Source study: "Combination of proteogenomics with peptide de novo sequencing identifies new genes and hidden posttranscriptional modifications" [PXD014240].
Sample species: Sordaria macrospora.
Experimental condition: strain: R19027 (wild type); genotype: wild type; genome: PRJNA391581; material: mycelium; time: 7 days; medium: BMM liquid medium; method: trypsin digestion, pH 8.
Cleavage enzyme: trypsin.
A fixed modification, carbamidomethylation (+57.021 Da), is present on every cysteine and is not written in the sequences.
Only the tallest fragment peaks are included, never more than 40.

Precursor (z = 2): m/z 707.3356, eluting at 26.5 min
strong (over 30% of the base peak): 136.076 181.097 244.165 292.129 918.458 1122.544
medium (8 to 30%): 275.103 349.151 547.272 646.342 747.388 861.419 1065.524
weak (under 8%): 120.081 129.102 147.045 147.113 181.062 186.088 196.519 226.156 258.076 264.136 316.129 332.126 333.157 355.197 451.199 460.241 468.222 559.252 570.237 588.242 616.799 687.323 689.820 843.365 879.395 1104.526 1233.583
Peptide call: YQGFGNTVSSEPK
Reliability: firm
Other contenders: n/a
Precursor mass error: -0.4 ppm
Explained intensity: 81%
Bond coverage: 9 of 12
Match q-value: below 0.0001
Source protein: Arf-GAP domain-containing protein (SMACR_04786, A0A8S9A0T4)
Taxon: Sordaria macrospora
Neutral mass: 1412.657 Da
Order not shown by the fragments: Y1-Q2, G5-N6, S10-E11
Ions assigned: 120.081: Imm-F, 129.102: y1-H2O+, 136.076: Imm-Y, 147.113: y1+, 186.088: QG internal, 226.156: y2-H2O+, 244.165: y2+, 264.136: a2+, 275.103: b2-NH3+, 292.129: b2+, 332.126: b3-NH3+, 333.157: QGF internal, 349.151: b3+, 355.197: y3-H2O+, 460.241: y4+, 547.272: y5+, 616.799: y12-H2O++, 646.342: y6+, 747.388: y7+, 918.458: y9+, 1065.524: y10+, 1104.526: y11-H2O+, 1122.544: y11+, 1233.583: y12-NH3+